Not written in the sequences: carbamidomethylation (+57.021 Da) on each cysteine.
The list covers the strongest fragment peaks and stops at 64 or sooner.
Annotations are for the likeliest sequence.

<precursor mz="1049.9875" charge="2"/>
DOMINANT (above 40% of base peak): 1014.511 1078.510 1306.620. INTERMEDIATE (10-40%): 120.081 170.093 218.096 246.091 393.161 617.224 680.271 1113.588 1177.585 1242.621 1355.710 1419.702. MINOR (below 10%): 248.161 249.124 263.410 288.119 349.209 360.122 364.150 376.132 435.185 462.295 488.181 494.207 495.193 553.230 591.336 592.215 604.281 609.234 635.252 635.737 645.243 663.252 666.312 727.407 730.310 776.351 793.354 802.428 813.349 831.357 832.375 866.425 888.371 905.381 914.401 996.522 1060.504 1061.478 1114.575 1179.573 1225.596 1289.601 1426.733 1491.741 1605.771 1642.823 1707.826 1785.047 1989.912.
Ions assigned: 248.161 (y2+); 349.209 (y3+); 462.295 (y4+); 591.336 (y5+); 866.425 (y7+); 1078.510 (y9+); 1177.585 (y10+); 1306.620 (y11+); 1419.702 (y12+); 1605.771 (y14+); 246.091 (b2+); 393.161 (b3+); 494.207 (b4+); 609.234 (b5+); 680.271 (b6+); 793.354 (b7+); 802.428 (y7-CH4SO+); 1014.511 (y9-CH4SO+); 1060.504 (y9-H2O+); 1061.478 (y9-NH3+); 1242.621 (y11-CH4SO+); 1289.601 (y11-NH3+); 1355.710 (y12-CH4SO+); 1642.823 (y15-CH4SO+); 376.132 (b3-NH3+); 663.252 (b6-NH3+); 905.381 (b8-NH3+); 218.096 (a2+); 249.124 (internal FT); 288.119 (internal TDA); 360.122 (internal PDM[Oxidation]); 364.150 (internal FTD); 435.185 (internal FTDA); 488.181 (internal PDM[Oxidation]Q); 495.193 (internal MFTD); 617.224 (internal PDM[Oxidation]QE); 730.310 (internal PDM[Oxidation]QEL); 120.081 (imm F)
Best match: NMFTDAIEVPDM[Oxidation]QELTTK, almost certain, 99%
Chemical formula: C89H143N21O33S2
Monoisotopic mass: 2097.9599 Da
Mass error: +0.3 ppm
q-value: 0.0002
Residues the ladder does not order: N1-M2, P10-D11, M12-Q13, T17-K18

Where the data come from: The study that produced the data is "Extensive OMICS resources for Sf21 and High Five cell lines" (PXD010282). The study's record names Spodoptera frugiperda and Trichoplusia ni. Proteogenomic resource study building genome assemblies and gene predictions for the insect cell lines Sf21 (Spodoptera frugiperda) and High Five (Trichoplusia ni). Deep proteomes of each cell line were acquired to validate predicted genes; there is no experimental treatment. Sample conditions: strain: High Five; material: cells; extract: tryptic peptides, high pH reversed-phase prefractionated; method: MaxQuant Andromeda peak list, HCD FTMS. Peptides were generated by digestion with trypsin. Multiply charged fragments may be listed at their singly charged m/z, since the data were charge-deconvoluted.